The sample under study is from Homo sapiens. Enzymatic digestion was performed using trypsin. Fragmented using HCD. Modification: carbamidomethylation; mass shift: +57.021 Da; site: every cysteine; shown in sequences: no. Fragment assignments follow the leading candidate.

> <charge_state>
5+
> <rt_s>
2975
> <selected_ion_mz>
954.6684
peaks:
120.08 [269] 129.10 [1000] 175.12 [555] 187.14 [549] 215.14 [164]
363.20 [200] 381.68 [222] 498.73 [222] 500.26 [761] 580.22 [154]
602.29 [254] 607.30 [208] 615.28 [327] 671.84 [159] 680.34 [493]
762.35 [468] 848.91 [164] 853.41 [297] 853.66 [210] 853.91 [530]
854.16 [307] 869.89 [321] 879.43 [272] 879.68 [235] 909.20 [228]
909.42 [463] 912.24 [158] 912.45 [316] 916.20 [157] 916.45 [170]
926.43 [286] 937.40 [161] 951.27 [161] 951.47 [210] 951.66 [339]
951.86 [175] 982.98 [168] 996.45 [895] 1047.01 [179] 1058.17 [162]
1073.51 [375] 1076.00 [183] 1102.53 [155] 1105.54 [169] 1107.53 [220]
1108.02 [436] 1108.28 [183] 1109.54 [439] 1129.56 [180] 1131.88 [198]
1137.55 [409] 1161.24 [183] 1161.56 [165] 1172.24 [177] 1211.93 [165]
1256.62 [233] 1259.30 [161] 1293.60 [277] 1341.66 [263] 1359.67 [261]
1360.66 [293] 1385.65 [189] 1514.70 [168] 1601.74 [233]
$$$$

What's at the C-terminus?
R, that is, arginine.

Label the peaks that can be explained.
Imm-F 120.08 | y1 175.12 | a2 187.14 | b2 215.14 | y3 363.20 | y6^2 381.68 | y8^2 498.73 | y4 500.26 | b16^3 607.30 | y5 615.28 | b12^2 680.34 | y6 762.35 | y14^2 869.89 | y7 909.42 | y15^2 926.43 | y16^2 982.98 | y8 996.45 | y17^2 1047.01 | b9 1073.51 | y9 1109.54 | y28^3 1137.55 | b12-H2O 1341.66 | b12 1359.67 | y11 1385.65

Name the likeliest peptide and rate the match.
1. TLKKDEENDSKAPPHELTEEEKQQILHSEEFLSFFDHSTR, probability 99%

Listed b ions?
b2, b9, b12 and b16.

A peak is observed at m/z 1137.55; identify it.
m/z 1137.55 is y28^3: the last 28 residues (PPHELTEEEKQQILHSEEFLSFFDHSTR), charge 3+.